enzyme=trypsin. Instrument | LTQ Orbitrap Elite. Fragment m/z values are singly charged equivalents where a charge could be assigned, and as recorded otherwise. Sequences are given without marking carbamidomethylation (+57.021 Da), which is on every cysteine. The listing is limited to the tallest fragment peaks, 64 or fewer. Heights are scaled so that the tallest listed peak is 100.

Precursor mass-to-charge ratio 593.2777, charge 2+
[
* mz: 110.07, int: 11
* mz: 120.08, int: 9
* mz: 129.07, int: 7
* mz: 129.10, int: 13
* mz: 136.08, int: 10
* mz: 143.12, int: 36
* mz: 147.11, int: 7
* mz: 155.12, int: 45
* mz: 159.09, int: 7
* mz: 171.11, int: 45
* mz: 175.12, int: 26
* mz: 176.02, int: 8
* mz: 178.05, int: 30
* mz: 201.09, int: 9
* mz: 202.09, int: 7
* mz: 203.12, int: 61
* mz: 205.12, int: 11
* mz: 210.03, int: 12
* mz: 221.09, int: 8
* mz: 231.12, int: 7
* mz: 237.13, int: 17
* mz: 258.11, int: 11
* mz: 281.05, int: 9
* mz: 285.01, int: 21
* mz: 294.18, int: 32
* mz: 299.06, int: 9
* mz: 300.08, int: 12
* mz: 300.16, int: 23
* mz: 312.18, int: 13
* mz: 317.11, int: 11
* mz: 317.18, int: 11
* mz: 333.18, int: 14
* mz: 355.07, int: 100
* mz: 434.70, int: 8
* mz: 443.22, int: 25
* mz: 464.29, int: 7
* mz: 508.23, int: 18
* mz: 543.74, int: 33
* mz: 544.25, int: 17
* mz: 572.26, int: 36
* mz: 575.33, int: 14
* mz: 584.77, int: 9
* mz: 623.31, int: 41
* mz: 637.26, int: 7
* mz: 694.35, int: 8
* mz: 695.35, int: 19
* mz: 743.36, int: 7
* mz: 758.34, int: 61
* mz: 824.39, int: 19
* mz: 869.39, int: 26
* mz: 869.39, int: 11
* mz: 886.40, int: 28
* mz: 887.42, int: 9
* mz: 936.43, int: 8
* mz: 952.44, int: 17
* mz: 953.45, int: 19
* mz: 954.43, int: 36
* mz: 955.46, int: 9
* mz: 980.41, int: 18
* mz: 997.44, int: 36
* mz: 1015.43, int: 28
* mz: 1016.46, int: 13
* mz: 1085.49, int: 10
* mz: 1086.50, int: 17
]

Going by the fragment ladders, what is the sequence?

Precursor (2+) at m/z 593.2777: neutral mass 1184.541 Da.

The y ladder begins at 19.018 (water plus a proton) and is read from the C-terminus:
y1 175.12: +156.10 = R
y2 312.18: +137.06 = H
y3 443.22: +131.04 = M
y4 572.26: +129.04 = E
y5 758.34: +186.08 = W
y6 886.40: +128.06 = Q
y7 1015.43: +129.03 = E
Remainder from the last y ion to MH+: 170.12 = a gap consistent with A + V, or G + L/I

The b-ion series, read from the N-terminus, with a start of 1.007 (one proton):
b2 171.11: +170.10 = a gap consistent with A + V, or G + L/I
b3 300.16: +129.05 = E

Combined: {170.10}EQWEMHR. These steps give only the mass of each gap.

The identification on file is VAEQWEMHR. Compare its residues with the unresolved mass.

- VA: calculated 170.106, observed 170.10
Calculated mass 1184.540 Da; observed 1184.541 Da.

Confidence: 99%
Annotated peaks:
* 110.07 = immonium H
* 143.12 = a2
* 159.09 = immonium W
* 171.11 = b2
* 175.12 = y1
* 300.16 = b3
* 312.18 = y2
* 434.70 = y6-H2O++
* 443.22 = y3
* 508.23 = y7++
* 543.74 = y8++
* 572.26 = y4
* 584.77 = p-NH3++
* 758.34 = y5
* 869.39 = y6-NH3
* 886.40 = y6
* 997.44 = y7-H2O
* 1015.43 = y7